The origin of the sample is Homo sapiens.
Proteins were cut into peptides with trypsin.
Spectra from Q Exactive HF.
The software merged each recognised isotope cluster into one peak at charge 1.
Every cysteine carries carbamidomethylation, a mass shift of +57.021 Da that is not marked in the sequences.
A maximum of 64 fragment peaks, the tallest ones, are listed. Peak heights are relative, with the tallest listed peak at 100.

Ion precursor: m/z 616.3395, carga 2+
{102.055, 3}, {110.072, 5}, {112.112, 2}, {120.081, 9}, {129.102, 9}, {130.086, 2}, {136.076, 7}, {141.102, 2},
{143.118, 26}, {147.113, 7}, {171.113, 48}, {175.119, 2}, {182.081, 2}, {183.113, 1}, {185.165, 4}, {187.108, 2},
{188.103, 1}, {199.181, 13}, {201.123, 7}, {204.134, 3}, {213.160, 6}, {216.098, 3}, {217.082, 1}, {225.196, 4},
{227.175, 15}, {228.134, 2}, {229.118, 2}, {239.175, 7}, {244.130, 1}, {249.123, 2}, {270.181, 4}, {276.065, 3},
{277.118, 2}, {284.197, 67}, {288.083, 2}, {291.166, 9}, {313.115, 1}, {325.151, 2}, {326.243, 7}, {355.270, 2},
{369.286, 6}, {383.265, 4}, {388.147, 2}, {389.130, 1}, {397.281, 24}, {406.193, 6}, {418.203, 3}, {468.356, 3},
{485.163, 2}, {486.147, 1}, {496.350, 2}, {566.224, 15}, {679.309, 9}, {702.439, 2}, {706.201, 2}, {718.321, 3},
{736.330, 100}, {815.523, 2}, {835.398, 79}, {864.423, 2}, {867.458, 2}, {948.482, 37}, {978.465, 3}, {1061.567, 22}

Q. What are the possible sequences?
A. AVLLVGLCDSGK (0.99)

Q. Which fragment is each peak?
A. 129.102 (y1-H2O), 130.086 (y1-NH3), 143.118 (a2), 147.113 (y1), 171.113 (b2), 185.165 (int(VL-CO)), 187.108 (y2-NH3), 199.181 (int(LL-CO)), 204.134 (y2), 213.160 (int(VL)), 227.175 (int(LL)), 270.181 (int(LVG)), 276.065 (int(CD)), 284.197 (b3), 291.166 (y3), 326.243 (int(VLL)), 369.286 (a4), 383.265 (int(LLVG)), 397.281 (b4), 406.193 (y4), 418.203 (y8++), 468.356 (a5), 496.350 (b5), 566.224 (y5), 679.309 (y6), 718.321 (y7-H2O), 736.330 (y7), 835.398 (y8), 948.482 (y9), 1061.567 (y10)

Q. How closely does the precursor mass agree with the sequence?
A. A theoretical m/z of 616.3394 puts the error at +0.2 ppm.

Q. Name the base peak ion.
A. The peak at m/z 736.330 is assigned to y7, which represents the last 7 residues (GLCDSGK), charge 1+.

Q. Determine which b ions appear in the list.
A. b2, b3, b4 and b5.

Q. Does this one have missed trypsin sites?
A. Zero missed sites.